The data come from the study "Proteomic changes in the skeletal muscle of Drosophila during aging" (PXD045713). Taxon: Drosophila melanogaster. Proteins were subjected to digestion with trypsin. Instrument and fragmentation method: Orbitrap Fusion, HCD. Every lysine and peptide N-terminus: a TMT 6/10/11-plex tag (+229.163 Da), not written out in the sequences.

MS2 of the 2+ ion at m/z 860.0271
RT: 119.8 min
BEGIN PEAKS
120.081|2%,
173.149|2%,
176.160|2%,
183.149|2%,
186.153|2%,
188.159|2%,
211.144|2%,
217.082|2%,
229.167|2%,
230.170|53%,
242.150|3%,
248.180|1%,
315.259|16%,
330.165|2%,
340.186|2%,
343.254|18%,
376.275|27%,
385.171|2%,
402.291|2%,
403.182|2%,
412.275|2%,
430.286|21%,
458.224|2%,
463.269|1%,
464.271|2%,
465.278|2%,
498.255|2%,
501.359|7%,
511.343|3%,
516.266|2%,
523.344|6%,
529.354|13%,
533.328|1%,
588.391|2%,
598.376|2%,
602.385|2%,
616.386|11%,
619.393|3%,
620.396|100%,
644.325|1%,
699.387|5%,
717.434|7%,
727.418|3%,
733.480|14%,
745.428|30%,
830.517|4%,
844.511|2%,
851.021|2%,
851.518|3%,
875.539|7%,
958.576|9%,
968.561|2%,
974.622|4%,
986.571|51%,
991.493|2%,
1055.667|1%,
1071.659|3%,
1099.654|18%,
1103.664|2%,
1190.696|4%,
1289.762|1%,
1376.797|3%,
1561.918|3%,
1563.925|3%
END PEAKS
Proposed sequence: ISVSELQIPFK
Estimated probability: 0.99
Modifications: only the fixed ones
Molecular formula: C75[13C]8H137N15[15N]2O21
Calculated monoisotopic mass: 1718.0384 Da
Explained intensity: 89%
Bond coverage: 9 of 10
Source protein: ALG-2 interacting protein X (ALiX, Q9VB05)
Neutral mass: 1718.040 Da
Ions assigned:
ion	m/z
imm(F)	120.081
int. IP-CO	183.149
int. IP	211.144
int. SE	217.082
whole tag	230.170
int. LQ	242.150
a_1	315.259
int. SEL	330.165
b_1	343.254
y_1	376.275
a_2	402.291
int. SVSE	403.182
b_2-H2O	412.275
b_2	430.286
int. SELQ	458.224
a_3	501.359
b_3-H2O	511.343
y_2	523.344
b_3	529.354
a_4	588.391
b_4-H2O	598.376
y_3-H2O	602.385
b_4	616.386
y_3	620.396
a_5	717.434
b_5-H2O	727.418
y_4	733.480
b_5	745.428
y_5-NH3	844.511
prec-H2O²⁺	851.021
prec-NH3²⁺	851.518
a_7	958.576
b_7-H2O	968.561
y_6	974.622
b_7	986.571
a_8	1071.659
b_8	1099.654
y_7	1103.664
y_8	1190.696
y_9	1289.762
y_10	1376.797